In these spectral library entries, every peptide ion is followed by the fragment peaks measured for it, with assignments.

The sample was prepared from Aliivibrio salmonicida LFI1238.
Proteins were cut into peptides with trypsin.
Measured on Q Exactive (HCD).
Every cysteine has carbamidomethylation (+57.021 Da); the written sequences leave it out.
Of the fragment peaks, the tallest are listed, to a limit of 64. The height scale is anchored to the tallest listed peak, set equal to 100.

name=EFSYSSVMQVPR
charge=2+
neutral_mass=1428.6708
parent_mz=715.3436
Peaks
100.386   3
101.071   3 [immonium Q]
102.055   8 [a1+]
104.053   4 [immonium M]
110.072   5
120.081   53 [immonium F]
129.102   6
136.076   100 [immonium Y]
147.113   4
158.092   3 [y1-NH3+]
175.119   18 [y1+]
178.086   3
186.091   7
204.102   5
205.097   8
217.082   3
223.107   35 [internal-SY-CO]
228.134   3 [internal-QV]
231.113   40
233.092   5 [internal-SY-H2O]
235.107   4 [internal-FS]
249.123   86 [a2+]
251.102   17 [internal-SY]
255.145   17 [y2-NH3+]
256.129   4 [internal-SSV-H2O]
259.107   32 [b2-H2O+]
260.106   9 [internal-MQ]
260.196   3
272.171   66 [y2+]
274.140   3 [internal-SSV]
277.118   21 [b2+]
300.135   3 [internal-SVM-H2O]
318.145   5 [internal-SVM]
320.124   7 [internal-SYS-H2O]
328.129   18
338.134   7 [internal-SYS]
346.140   32 [b3-H2O+]
350.218   3
359.174   5 [internal-VMQ]
364.150   9 [b3+]
371.240   18 [y3+]
380.161   3
389.145   3
463.197   10
481.208   8
482.269   3 [y4-NH3+]
491.192   7
499.298   19 [y4+]
509.203   9 [b4-H2O+]
578.223   4
596.235   6 [b5-H2O+]
630.339   49 [y5+]
704.381   7
721.362   4
729.406   23 [y6+]
816.439   47 [y7+]
867.448   4
868.436   3
885.461   3 [y8-H2O+]
886.452   3 [y8-NH3+]
903.470   74 [y8+]
930.554   3
1066.534   18 [y9+]
1153.566   27 [y10+]
END
Confidence: secure, 99%

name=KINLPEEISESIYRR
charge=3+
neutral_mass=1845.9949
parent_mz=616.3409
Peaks
129.102   97
130.086   7
136.076   20 [immonium Y]
143.118   8
147.113   13
157.134   6
171.113   5
175.119   33 [y1+]
183.113   7 [internal-IS-H2O]
185.165   7
197.165   26
199.108   10 [internal-PE-CO]
199.181   7
200.139   17 [internal-IN-CO]
201.123   8 [internal-IS]
213.087   6
214.191   5 [a2+]
215.139   9
224.176   8 [b2-H2O+]
225.160   5 [b2-NH3+]
226.119   5
227.103   10 [internal-PE]
228.134   19 [internal-IN]
231.098   7
240.134   5
242.186   7 [b2+]
246.181   11
258.145   11
301.187   7
308.161   5
311.208   5
326.171   12
339.203   15 [b3-NH3+]
343.234   5
344.182   5
347.703   8 [y5++]
353.218   11
356.145   12 [internal-PEE]
371.229   9
397.208   7
415.218   6
424.292   8
441.319   9
446.298   6
452.287   7 [b4-NH3+]
469.230   6 [internal-LPEE]
512.283   7 [y8++]
576.804   12 [y9++]
610.664   11 [parent-NH3+++]
672.382   7
680.843   6 [y11-H2O++]
681.340   8 [y11-NH3++]
689.852   97 [y11++]
694.401   7 [y5+]
704.357   6
746.394   21 [y12++]
794.904   14 [y13-NH3++]
803.415   100 [y13++]
859.957   48 [y14++]
864.951   5
865.447   6
867.416   7
893.448   9 [y7-NH3+]
1361.672   6 [y11-NH3+]
END
Confidence: secure, 99%